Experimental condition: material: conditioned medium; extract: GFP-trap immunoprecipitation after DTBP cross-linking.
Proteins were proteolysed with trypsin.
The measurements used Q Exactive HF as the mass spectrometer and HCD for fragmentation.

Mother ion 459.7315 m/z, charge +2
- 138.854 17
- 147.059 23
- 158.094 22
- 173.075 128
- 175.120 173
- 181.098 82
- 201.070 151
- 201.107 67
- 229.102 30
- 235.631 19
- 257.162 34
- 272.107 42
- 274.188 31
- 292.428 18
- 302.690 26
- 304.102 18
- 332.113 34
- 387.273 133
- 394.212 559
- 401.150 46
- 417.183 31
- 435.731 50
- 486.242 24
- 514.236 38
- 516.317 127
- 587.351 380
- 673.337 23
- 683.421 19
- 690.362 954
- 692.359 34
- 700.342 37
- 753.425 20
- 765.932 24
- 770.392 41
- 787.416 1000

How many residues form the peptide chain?
Residue count: 8.

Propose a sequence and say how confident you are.
MPCAELVR
Assignment confidence: 99%

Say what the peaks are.
y1 = 175.120 | y2 = 274.188 | y3 = 387.273 | y4 = 516.317 | y5 = 587.351 | y6 = 690.362 | y7 = 787.416 | y7^2 = 394.212 | b2 = 229.102 | b3 = 332.113 | y1-NH3 = 158.094 | y2-NH3 = 257.162 | y6-NH3 = 673.337 | y7-NH3 = 770.392 | a2 = 201.107 | int(PC-CO) = 173.075 | int(PC) = 201.070 | int(PCA) = 272.107 | int(PCAE) = 401.150 | int(CAEL) = 417.183 | int(PCAEL) = 514.236

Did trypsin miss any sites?
None were missed.

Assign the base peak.
m/z 787.416 is identified as y7, representing the last 7 residues (PCAELVR), charge 1+.

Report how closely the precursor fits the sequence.
Referenced to the computed m/z of 459.7304, the error is +2.3 ppm.

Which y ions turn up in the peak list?
y1, y2, y3, y4, y5, y6 and y7.